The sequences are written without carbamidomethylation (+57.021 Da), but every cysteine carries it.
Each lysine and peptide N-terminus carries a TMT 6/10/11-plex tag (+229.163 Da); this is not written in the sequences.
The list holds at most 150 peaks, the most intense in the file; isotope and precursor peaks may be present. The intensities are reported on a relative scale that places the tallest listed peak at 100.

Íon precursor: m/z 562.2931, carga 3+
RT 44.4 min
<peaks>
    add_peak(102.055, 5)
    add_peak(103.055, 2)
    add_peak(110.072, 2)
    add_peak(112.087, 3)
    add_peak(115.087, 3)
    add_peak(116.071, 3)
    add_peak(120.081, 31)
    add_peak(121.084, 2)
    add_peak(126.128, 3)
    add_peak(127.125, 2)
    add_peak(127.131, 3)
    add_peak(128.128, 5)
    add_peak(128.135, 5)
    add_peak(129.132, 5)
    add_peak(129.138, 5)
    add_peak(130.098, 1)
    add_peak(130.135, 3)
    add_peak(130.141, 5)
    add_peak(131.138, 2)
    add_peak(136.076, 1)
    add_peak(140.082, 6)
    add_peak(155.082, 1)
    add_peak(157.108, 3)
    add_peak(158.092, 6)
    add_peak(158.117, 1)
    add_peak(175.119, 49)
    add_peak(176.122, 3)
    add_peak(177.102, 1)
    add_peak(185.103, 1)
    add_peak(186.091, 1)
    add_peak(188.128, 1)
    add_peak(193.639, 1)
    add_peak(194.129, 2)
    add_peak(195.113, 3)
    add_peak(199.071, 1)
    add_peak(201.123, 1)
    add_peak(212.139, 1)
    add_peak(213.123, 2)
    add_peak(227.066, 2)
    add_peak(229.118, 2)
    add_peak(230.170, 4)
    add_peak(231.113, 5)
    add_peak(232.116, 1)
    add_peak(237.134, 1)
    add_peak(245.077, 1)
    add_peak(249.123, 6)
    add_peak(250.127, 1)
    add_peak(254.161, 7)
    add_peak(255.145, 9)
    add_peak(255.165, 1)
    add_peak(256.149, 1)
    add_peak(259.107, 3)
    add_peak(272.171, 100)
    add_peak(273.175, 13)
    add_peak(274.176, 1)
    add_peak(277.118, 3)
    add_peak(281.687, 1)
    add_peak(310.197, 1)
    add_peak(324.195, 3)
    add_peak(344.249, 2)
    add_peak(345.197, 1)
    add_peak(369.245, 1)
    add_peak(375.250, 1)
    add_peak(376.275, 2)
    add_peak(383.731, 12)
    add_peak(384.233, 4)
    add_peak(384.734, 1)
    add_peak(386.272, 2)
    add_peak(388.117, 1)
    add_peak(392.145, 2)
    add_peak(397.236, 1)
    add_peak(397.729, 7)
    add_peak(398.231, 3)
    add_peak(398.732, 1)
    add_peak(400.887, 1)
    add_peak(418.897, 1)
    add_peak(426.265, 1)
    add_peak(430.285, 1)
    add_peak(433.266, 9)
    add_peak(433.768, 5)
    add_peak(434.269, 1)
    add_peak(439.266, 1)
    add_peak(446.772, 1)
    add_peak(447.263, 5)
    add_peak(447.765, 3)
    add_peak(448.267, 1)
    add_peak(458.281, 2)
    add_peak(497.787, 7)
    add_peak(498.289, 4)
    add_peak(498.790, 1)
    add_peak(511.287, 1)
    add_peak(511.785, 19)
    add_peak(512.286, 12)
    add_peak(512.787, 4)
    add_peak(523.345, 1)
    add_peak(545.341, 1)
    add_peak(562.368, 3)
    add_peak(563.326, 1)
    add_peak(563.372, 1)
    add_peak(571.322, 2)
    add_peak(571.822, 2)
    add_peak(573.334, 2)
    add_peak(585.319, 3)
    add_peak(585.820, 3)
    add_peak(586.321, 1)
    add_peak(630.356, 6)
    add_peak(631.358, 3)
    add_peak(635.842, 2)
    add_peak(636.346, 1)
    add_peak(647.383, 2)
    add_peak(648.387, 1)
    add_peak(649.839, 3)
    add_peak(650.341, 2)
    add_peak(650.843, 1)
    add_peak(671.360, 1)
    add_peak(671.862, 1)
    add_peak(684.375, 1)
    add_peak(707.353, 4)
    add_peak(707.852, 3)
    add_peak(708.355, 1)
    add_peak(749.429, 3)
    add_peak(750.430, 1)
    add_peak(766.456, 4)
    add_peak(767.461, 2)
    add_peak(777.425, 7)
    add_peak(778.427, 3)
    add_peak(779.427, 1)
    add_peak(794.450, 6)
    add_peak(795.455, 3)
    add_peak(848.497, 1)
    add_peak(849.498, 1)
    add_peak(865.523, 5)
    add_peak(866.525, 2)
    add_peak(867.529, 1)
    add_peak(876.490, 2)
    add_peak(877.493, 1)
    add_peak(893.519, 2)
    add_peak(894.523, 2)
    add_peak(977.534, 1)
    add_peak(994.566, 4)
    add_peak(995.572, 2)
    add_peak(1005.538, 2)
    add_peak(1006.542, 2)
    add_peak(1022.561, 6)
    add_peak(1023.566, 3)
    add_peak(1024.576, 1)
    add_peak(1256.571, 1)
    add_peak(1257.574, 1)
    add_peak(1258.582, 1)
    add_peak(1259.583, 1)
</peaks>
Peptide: RGFGFVEFEDPR
ID confidence: firm
Modifications: only the fixed ones
Elemental formula: C75[13C]4H114N19[15N]O21
Mass error: +0.2 ppm
Intensity explained: 78%
Bond coverage: 9 of 11
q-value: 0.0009
Organism: Mus musculus
Observed mass: 1683.857 Da
Annotated peaks:
102.055  E immonium
112.087  R-17 immonium
120.081  F immonium
121.084  F immonium isotope
126.128  reporter
127.125  reporter
127.131  reporter
128.128  reporter
128.135  reporter
129.132  reporter
129.138  reporter
130.135  reporter
130.141  reporter
131.138  reporter
157.108  y(1)-18
158.092  y(1)-17
175.119  y(1)
176.122  y(1) isotope
193.639  b(1)^2+
201.123  int. VE-28
227.066  int. ED-18
229.118  int. VE
230.170  intact tag
245.077  int. ED
249.123  int. EF-28
250.127  int. EF-28 isotope
254.161  y(2)-18
255.145  y(2)-17
255.165  y(2)-18 isotope
256.149  y(2)-17 isotope
259.107  int. EF-18
272.171  y(2)
273.175  y(2) isotope
274.176  y(2) 2nd isotope
277.118  int. EF
324.195  b(4)^2+
386.272  b(1)
392.145  int. FED
397.729  b(5)^2+
398.231  b(5)^2+ isotope
398.732  b(5)^2+ 2nd isotope
426.265  b(2)-17
447.263  b(6)^2+
447.765  b(6)^2+ isotope
448.267  b(6)^2+ 2nd isotope
511.785  b(7)^2+
512.286  b(7)^2+ isotope
512.787  b(7)^2+ 2nd isotope
573.334  b(3)-17
585.319  b(8)^2+
585.820  b(8)^2+ isotope
586.321  b(8)^2+ 2nd isotope
630.356  b(4)-17
631.358  b(4)-17 isotope
647.383  b(4)
648.387  b(4) isotope
649.839  b(9)^2+
650.341  b(9)^2+ isotope
650.843  b(9)^2+ 2nd isotope
707.353  b(10)^2+
707.852  b(10)^2+ isotope
708.355  b(10)^2+ 2nd isotope
766.456  a(5)
767.461  a(5) isotope
777.425  b(5)-17
778.427  b(5)-17 isotope
779.427  b(5)-17 2nd isotope
794.450  b(5)
795.455  b(5) isotope
865.523  a(6)
866.525  a(6) isotope
867.529  a(6) 2nd isotope
876.490  b(6)-17
877.493  b(6)-17 isotope
893.519  b(6)
894.523  b(6) isotope
994.566  a(7)
995.572  a(7) isotope
1005.538  b(7)-17
1006.542  b(7)-17 isotope
1022.561  b(7)
1023.566  b(7) isotope
1024.576  b(7) 2nd isotope

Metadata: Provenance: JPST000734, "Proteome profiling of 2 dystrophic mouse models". The sample comes from Mus musculus. Recorded for this sample: strain: C57BL/6 background; material: tibialis anterior muscle; health: mixed: healthy and Duchenne muscular dystrophy models; multiplexed genotypes: wild type, mdx, mdx52 (3 mice each); fraction: IEF fraction 66. Digestion: trypsin. Setup: Q Exactive, HCD.